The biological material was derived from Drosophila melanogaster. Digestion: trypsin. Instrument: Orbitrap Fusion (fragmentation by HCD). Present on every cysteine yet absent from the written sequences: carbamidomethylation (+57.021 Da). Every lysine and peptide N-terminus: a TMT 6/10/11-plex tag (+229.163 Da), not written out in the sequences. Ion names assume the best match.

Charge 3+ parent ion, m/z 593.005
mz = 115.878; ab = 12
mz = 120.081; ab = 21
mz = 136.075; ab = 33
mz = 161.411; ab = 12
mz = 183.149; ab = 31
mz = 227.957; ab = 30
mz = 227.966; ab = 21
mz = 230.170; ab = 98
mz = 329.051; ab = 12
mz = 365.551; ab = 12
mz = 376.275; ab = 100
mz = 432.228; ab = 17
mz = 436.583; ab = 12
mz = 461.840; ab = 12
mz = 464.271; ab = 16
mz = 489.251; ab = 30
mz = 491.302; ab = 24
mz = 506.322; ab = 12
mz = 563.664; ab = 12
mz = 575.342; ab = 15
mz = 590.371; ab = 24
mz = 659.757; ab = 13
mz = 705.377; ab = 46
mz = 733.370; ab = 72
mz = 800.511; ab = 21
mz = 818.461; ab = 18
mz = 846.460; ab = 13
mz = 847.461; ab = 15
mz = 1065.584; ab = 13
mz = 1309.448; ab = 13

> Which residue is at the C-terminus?
Lysine, i.e. K.

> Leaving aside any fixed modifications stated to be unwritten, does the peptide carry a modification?
Negative.

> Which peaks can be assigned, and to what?
mz,ion
376.275,y1
491.302,y2
590.371,y3
800.511,y5
432.228,b2
489.251,b3
733.370,b5
846.460,b6
705.377,a5
818.461,a6
120.081,F immonium
230.170,intact tag

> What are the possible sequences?
SDGPFIMPIVDK
Conf.: high, 99%
Not ruled out: -

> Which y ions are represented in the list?
y1, y2, y3 and y5.